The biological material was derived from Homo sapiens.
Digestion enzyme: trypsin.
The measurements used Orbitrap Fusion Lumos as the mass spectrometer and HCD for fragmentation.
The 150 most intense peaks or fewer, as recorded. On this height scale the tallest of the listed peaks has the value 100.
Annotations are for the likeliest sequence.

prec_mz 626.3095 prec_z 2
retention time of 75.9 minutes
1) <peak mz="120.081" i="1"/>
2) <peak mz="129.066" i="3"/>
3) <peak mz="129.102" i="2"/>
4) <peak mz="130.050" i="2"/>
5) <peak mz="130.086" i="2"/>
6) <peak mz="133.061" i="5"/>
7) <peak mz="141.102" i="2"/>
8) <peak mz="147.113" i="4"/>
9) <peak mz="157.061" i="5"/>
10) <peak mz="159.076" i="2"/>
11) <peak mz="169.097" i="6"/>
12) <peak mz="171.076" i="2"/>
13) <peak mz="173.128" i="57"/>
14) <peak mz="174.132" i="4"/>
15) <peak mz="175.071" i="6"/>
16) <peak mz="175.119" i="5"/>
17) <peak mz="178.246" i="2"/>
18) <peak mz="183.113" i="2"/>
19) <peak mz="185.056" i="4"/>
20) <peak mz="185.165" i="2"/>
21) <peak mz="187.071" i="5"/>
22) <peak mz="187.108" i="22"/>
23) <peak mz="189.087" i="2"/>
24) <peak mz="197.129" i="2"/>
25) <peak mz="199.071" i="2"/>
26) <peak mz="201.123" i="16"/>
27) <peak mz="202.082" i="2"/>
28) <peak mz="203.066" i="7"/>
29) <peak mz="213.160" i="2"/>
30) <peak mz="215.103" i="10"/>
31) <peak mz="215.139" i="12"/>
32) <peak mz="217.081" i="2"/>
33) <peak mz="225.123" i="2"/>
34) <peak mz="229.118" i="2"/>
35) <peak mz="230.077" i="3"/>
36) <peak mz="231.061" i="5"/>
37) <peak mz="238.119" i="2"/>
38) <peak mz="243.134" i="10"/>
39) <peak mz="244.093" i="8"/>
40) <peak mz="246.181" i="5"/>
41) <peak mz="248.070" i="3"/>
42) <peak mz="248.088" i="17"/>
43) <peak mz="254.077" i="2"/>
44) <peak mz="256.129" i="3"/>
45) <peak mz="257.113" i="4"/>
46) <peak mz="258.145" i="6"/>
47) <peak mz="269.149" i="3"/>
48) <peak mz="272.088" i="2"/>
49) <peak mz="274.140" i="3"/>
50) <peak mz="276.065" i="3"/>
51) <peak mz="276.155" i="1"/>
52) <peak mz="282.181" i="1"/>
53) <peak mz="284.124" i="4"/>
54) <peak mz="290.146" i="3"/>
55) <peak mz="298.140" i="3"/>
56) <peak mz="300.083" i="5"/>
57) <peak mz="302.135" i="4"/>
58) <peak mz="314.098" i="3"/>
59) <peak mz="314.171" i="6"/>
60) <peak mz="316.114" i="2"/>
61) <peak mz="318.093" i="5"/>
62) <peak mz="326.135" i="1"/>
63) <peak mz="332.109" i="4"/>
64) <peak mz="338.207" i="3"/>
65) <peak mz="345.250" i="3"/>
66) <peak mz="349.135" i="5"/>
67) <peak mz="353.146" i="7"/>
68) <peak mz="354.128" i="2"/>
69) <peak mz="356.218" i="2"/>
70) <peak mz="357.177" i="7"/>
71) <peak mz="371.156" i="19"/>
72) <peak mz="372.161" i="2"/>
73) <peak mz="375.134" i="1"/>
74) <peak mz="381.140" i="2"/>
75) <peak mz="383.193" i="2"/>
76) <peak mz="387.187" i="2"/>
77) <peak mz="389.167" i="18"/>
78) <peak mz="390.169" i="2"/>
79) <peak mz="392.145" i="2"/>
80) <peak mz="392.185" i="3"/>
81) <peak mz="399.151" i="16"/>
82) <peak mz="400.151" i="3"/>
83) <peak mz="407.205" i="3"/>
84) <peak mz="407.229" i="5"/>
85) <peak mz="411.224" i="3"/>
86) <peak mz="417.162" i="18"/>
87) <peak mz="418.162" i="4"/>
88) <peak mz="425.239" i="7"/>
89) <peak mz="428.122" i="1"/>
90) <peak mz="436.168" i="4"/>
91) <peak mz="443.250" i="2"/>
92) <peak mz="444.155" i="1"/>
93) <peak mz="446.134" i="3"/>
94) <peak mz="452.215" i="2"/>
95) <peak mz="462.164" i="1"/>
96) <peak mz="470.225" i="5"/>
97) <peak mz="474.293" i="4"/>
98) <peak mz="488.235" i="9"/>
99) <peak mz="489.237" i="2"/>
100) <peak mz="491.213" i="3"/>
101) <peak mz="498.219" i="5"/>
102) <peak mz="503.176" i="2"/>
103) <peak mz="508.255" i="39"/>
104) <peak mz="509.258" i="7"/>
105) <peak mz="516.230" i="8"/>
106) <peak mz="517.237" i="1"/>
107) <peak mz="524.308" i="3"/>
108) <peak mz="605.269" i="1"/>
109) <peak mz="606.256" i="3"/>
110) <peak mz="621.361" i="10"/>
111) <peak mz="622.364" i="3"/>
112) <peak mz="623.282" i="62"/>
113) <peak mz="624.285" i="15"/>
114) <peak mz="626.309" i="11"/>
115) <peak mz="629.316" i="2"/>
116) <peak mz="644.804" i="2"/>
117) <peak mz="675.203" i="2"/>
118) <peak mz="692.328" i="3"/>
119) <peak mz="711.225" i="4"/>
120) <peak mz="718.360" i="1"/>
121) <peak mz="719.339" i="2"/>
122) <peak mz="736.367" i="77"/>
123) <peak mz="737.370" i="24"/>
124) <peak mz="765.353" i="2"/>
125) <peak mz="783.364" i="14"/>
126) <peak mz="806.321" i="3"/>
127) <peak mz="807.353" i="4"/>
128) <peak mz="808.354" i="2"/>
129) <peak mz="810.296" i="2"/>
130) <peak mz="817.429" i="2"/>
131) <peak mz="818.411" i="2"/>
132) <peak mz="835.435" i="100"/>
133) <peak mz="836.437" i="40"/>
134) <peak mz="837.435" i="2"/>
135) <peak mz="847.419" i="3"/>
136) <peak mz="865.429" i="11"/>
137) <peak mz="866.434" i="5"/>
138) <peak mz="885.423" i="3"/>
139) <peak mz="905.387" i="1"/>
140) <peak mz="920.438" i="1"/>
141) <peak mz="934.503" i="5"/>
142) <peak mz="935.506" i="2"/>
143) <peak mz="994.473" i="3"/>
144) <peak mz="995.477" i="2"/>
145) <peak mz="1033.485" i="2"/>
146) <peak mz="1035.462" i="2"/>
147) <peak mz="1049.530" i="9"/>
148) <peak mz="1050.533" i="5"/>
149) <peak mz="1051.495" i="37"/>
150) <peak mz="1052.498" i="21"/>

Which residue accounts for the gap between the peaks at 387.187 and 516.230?
The observed gap, 129.043, agrees with the residue mass of glutamate (E), 129.043.

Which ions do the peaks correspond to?
y1 +K (147.113), y2 +V (246.181), y3 +V (345.250), y4 +E (474.293), y5 +F (621.361), y7 +EN[+0.9840] (865.429), y8 +E (994.473), y9 +G (1051.495), b2 +SL (201.123), b3 +G (258.145), b4 +E (387.187), b5 +E (516.230), y1-H2O (129.102), y1-NH3 (130.086), y7-H2O (847.419), y9-H2O (1033.485), b2-H2O (183.113), b5-H2O (498.219), a2 (173.128), a5 (488.235), parent(2+) (626.309), internal GEE (316.114), internal EN[+0.9840]F (392.145), internal N[+0.9840]FEV (491.213), imm. F (120.081), a2+i (174.132), a5+i (489.237), b5+i (517.237), y5+i (622.364), y7+i (866.434), y8+i (995.477), y9+i (1052.498)

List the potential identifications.
SLGEEN[+0.9840]FEVVK
Reliability: 99%
Lower-ranked matches: none in contention

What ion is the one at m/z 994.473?
Peak at m/z 994.473, assigned y8: the last 8 residues (EENFEVVK), charge 1+.

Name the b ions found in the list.
b2, b3, b4 and b5.